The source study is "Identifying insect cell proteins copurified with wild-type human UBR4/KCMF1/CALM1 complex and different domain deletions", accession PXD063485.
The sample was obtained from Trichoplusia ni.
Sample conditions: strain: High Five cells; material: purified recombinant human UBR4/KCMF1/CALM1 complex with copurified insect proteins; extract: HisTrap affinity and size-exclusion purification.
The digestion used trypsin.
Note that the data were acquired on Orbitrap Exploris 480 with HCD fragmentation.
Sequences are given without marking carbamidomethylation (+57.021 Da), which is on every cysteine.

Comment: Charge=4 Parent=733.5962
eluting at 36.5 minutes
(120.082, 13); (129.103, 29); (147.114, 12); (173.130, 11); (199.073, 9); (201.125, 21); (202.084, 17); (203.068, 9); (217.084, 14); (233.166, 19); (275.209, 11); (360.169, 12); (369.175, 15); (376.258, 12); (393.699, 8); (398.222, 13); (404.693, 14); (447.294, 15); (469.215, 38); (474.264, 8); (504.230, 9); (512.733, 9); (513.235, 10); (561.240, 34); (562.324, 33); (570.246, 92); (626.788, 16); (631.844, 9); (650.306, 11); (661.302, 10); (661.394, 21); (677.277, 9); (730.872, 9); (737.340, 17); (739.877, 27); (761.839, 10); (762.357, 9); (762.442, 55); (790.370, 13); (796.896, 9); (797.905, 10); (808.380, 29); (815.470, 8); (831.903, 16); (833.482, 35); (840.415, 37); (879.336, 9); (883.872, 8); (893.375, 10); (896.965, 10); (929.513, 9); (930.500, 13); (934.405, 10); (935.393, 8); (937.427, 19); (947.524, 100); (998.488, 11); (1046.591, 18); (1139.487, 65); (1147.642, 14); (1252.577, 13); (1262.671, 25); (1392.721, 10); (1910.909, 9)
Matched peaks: 147.114 = y1, 275.209 = y2, 376.258 = y3, 447.294 = y4, 562.324 = y5, 661.394 = y6, 762.442 = y7, 833.482 = y8, 947.524 = y9, 474.264 = y9 2+, 1046.591 = y10, 1147.642 = y11, 1262.671 = y12, 631.844 = y12 2+, 739.877 = y14 2+, 796.896 = y15 2+, 840.415 = y16 2+, 896.965 = y17 2+, 398.222 = b3, 650.306 = b5, 737.340 = b6, 369.175 = b6 2+, 808.380 = b7, 404.693 = b7 2+, 937.427 = b8, 469.215 = b8 2+, 512.733 = b9 2+, 1139.487 = b10, 570.246 = b10 2+, 1252.577 = b11, 626.788 = b11 2+, 129.103 = y1-H2O, 815.470 = y8-H2O, 929.513 = y9-H2O, 930.500 = y9-NH3, 730.872 = y14-H2O 2+, 831.903 = y16-NH3 2+, 360.169 = b6-H2O 2+, 790.370 = b7-H2O, 561.240 = b10-H2O 2+, 661.302 = b12-H2O 2+, 761.839 = b14-H2O 2+, 883.872 = b16-H2O 2+, 934.405 = b17-H2O 2+, 233.166 = a2, 173.130 = int. LS-CO, 199.073 = int. ES-H2O, 201.125 = int. LS, 202.084 = int. SN, 203.068 = int. DS, 217.084 = int. ES, 120.082 = immonium F, 513.235 = b9 2+ 13C
Peptide call: LFHHDSAESDLSNSEDTVNATVDATKK
Probability correct: 99%
Alternatives: none
Modified residues: none
Elemental formula: C122H191N35O49
Precursor error: +0.9 ppm
Bond coverage: 22 of 26
Protein: Perilipin-4-like isoform X2 (LOC113502218, A0A7E5WH50)
Taxon: Trichoplusia ni
Measured neutral mass: 2930.356 Da
Order not fixed by the main ion series: L1-H3, H4-D5, S14-E15